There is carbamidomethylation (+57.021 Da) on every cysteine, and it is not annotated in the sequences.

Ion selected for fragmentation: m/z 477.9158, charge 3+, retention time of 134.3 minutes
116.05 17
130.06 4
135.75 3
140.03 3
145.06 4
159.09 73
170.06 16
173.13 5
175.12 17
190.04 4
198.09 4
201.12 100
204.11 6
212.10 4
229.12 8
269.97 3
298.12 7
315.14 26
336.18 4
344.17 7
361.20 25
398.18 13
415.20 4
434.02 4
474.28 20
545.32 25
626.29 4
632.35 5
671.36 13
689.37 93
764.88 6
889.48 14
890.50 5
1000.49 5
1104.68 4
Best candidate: DIWQTVGSALWR
Conf.: very strong, 99%
Mods: none
Calculated mass: 1430.7306 Da
Cleavages seen: 9 of 11
Measured neutral mass: 1430.726 Da
Order taken from the database: D1-I2, T5-V6
Peaks accounted for: {"201.12": "a2", "689.37": "y6", "159.09": "Imm-W", "315.14": "internal WQ", "545.32": "y4", "361.20": "y2", "474.28": "y3", "175.12": "y1", "889.48": "y8", "671.36": "y6-H2O", "229.12": "b2", "344.17": "y2-NH3", "632.35": "y5", "336.18": "y6-H2O++", "145.06": "internal GS", "415.20": "b3", "626.29": "b5-H2O"}

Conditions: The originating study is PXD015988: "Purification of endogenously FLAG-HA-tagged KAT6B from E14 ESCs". This sample is of Mus musculus origin. Sample details: strain: E14 embryonic stem cells; material: nuclear extract; genotype: endogenous N-terminal FLAG-HA-tagged Kat6b; treatment: FLAG affinity purification, bait KAT6B; extract: anti-FLAG pull-down eluate, in-gel trypsin digest. Protein cleavage by trypsin. Data were collected with HCD fragmentation on Orbitrap Fusion Lumos.